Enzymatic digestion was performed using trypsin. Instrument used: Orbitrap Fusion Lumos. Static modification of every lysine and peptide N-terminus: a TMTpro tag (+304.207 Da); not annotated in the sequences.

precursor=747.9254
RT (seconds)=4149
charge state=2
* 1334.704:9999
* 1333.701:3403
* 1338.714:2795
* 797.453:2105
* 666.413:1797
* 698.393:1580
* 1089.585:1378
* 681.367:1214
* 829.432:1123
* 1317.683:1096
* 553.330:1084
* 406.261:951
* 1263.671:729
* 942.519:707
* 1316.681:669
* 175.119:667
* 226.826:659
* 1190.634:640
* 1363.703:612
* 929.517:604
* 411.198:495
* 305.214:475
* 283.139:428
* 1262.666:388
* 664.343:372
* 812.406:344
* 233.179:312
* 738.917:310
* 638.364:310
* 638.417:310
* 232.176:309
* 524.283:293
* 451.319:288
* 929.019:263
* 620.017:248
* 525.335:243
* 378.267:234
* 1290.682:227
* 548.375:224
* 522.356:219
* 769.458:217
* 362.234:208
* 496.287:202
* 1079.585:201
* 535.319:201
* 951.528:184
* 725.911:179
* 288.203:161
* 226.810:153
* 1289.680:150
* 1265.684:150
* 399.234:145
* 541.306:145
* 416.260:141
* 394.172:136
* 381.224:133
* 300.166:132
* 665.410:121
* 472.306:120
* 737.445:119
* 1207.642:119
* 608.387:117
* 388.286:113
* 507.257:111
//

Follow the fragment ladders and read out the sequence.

With a charge of 2+, the precursor at m/z 747.9254 amounts to 1493.836 Da as a neutral molecule.

In the y series, reading runs from the C-terminus and begins at water plus a proton (19.018):
y1 175.119: +156.101 = R
y2 288.203: +113.084 = L/I
y3 416.260: +128.057 = Q
y? 698.393: +282.133 = a stretch that the mass alone does not identify
y? 829.432: +131.039 = M
y? 942.519: +113.087 = L/I
y? 1089.585: +147.066 = F
MH+ exceeds the last y ion by 405.26, corresponding to T with the terminal +304.21

b-ion series, N-terminus onward, starting at 1.007 (a proton):
b1 406.261: +405.254 = T with the terminal +304.21
b2 553.330: +147.069 = F
b3 666.413: +113.083 = L/I
b4 797.453: +131.040 = M
b6 951.528: +154.075 = perhaps G + P (order unknown)
b7 1079.585: +128.057 = Q
b8 1207.642: +128.057 = Q
(MH+ - H2O) less the final b ion: 269.19 = perhaps L/I + R (order unknown)

So far the sequence reads TFLM[154.075]QQLR, with masses in place of the unread parts. Each L may be isoleucine.

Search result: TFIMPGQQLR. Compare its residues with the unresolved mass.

- PG: calculated 154.074, observed 154.075
Calculated mass 1493.835 Da; observed 1493.836 Da.

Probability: 99%
Fragment annotation: y1 (175.119); PGQ internal (283.139); y2 (288.203); intact tag (305.214); a1 (378.267); y3-NH3 (399.234); b1 (406.261); PGQQ internal (411.198); y3 (416.260); PGQQL internal (524.283); a2 (525.335); b2-H2O (535.319); b2 (553.330); a3 (638.417); b3 (666.413); y6-NH3 (681.367); y6 (698.393); precursor-H2O++ (738.917); a4 (769.458); b4 (797.453); y7-NH3 (812.406); y7 (829.432); y8 (942.519); b6 (951.528); b7 (1079.585); y9 (1089.585); b8 (1207.642)